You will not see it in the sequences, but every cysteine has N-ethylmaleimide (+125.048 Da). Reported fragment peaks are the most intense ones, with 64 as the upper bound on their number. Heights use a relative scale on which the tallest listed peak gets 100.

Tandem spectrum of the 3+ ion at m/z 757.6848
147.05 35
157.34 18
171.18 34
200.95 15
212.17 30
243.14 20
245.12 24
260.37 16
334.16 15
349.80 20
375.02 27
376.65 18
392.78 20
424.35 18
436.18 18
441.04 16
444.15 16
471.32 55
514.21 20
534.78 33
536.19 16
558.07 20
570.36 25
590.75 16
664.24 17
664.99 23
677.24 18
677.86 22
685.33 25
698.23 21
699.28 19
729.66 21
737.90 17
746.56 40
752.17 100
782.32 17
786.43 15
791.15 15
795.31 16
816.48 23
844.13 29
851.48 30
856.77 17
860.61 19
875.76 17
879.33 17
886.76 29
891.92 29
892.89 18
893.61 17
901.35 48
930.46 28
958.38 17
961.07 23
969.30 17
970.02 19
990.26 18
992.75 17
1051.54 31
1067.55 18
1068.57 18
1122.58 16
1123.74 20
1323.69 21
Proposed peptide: (ac)-KYEDICPSTHNMDVPNIK
Probability correct: 0.70
Runners-up: K(ac)YEDICPSTHNMDVPNIK (0.10)
Peaks accounted for under the best match: {"147.05": "y1", "171.18": "b1", "243.14": "y2-NH3", "260.37": "y2", "334.16": "b2", "471.32": "y4", "570.36": "y5", "677.24": "y12^2", "685.33": "y6", "791.15": "y13^2", "816.48": "y7", "851.48": "b13^2", "891.92": "b14-H2O^2", "901.35": "b14^2 or b6-H2O", "930.46": "y8", "969.30": "y16^2", "1067.55": "y9"}

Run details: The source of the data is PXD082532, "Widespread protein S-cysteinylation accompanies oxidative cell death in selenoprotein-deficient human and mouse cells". The study covers Homo sapiens and Mus musculus. The study asks whether disrupting selenocysteine metabolism upstream of GPX4 drives oxidative cell death, measuring protein S-cysteinylation. PSTK-knockout human HT-1080 cells and Txnrd1-knockout mouse Pfa1 cells were treated with or without buthionine sulfoximine to deplete glutathione, in the presence of liproxstatin-1, and cysteinylated, NEM-capped and unmodified cysteines were quantified in the same run. Digestion was done with trypsin. Recorded with HCD fragmentation (instrument: Orbitrap Fusion Lumos). Fragment m/z values are accurate only to about 0.5.